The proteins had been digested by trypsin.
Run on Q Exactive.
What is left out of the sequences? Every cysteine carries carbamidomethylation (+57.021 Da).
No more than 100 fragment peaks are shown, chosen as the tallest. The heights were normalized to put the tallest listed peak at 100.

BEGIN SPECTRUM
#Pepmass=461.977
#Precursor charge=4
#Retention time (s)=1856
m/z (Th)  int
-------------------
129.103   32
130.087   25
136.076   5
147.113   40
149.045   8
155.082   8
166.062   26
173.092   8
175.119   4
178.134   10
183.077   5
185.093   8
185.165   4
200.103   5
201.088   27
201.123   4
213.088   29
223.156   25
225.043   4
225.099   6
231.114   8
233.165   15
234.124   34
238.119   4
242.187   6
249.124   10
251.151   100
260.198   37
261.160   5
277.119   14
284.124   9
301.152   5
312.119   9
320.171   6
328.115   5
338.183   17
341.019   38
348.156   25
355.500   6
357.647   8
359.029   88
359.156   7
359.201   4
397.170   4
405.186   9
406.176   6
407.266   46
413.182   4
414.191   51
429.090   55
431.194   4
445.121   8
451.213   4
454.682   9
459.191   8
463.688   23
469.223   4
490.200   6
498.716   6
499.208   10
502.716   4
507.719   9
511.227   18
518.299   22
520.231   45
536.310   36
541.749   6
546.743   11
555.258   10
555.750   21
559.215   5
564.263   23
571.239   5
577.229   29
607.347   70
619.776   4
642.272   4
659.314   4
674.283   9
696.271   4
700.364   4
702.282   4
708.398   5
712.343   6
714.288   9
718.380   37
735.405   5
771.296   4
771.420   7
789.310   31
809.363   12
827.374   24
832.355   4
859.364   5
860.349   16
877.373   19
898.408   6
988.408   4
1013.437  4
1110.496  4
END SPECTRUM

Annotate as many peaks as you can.
147.113 = y1 +K | 260.198 = y2 +L | 407.266 = y3 +F | 536.310 = y4 +E | 607.347 = y5 +A | 735.405 = y6 +Q | 251.151 = b2 +LH | 338.183 = b3 +S | 469.223 = b4 +M | 712.343 = b6 +KD | 238.119 = b6+++ | 827.374 = b7 +D | 414.191 = b7++ | 520.231 = b9++ +PD | 1110.496 = b10 +A | 555.750 = b10++ | 619.776 = b11++ +Q | 129.103 = y1-H2O | 130.087 = y1-NH3 | 242.187 = y2-H2O | 518.299 = y4-H2O | 718.380 = y6-NH3 | 359.201 = y6-H2O++ | 320.171 = b3-H2O | 451.213 = b4-H2O | 809.363 = b7-H2O | 405.186 = b7-H2O++ | 511.227 = b9-H2O++ | 546.743 = b10-H2O++ | 223.156 = a2 | 173.092 = int(AE-CO) | 183.077 = int(AE-H2O) | 185.093 = int(DP-CO) | 200.103 = int(AQ) | 201.088 = int(AE) | 213.088 = int(DP) | 225.099 = int(HS) | 233.165 = int(FL-CO) | 249.124 = int(EF-CO) | 261.160 = int(FL) | 277.119 = int(EF) | 284.124 = int(PDA) | 328.115 = int(DDP) | 348.156 = int(AEF) | 359.156 = int(KDD) | 490.200 = int(MKDD)

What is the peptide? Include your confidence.
LHSMKDDPDAQAEFLK
Est. probability: 0.99

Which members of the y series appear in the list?
y1, y2, y3, y4, y5 and y6.

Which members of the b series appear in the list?
b2, b3, b4, b6, b7, b9, b10 and b11.

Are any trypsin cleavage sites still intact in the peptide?
1, namely after K5.